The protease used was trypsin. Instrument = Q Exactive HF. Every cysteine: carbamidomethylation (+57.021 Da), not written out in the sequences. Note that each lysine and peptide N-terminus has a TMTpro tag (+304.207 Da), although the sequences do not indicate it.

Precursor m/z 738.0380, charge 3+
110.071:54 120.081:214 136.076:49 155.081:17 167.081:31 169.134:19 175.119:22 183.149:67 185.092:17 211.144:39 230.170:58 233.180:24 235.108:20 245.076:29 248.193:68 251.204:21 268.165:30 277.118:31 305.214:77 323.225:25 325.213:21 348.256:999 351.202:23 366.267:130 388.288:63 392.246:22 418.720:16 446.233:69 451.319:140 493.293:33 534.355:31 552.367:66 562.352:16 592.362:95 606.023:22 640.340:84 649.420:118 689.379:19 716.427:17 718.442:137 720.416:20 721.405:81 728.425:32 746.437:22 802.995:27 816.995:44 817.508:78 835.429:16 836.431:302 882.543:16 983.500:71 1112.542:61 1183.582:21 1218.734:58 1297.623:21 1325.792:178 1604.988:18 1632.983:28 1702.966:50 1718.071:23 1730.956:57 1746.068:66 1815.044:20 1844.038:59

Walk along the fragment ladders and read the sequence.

In neutral form, the 3+ precursor at m/z 738.0380 has a mass of 2211.092 Da.

y ladder as read from the C-terminus, with water plus a proton (19.018) as the base:
y1 451.319: +432.301 = K(+304.21)
y2 552.367: +101.048 = T
y3 649.420: +97.053 = P
Last y -> MH+ (whole peptide): 1562.68 = a gap (residues unknown)

In the b series, reading runs from the N-terminus and begins at a proton (1.007):
b1 392.246: +391.239 = S with the terminal +304.21
b2 493.293: +101.047 = T
b3 592.362: +99.069 = V
b4 721.405: +129.043 = E
b5 836.431: +115.026 = D
b6 983.500: +147.069 = F
b7 1112.542: +129.042 = E
b8 1183.582: +71.040 = A
b9 1297.623: +114.041 = N

From b 1297.623, y 649.420 and the neutral mass: 266.06 = a gap (residues unknown)

So far the sequence reads STVEDFEAN<266.06>PTK, with masses in place of the unread parts.

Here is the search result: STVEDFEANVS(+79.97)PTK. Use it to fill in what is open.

266.06: VS(+79.97), 266.067 by calculation
The peptide's calculated mass is 2211.096 Da.

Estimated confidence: 99%
Interpreted peaks: imm. F = 120.081, tag ion = 305.214, y3++ = 325.213, b1+ = 392.246, y1+ = 451.319, b2+ = 493.293, y2-H2O+ = 534.355, y2+ = 552.367, b3+ = 592.362, y3+ = 649.420, y4-H3PO4+ = 718.442, b4+ = 721.405, y5-H3PO4+ = 817.508, b5+ = 836.431, b6+ = 983.500, b7+ = 1112.542, b8+ = 1183.582, b9+ = 1297.623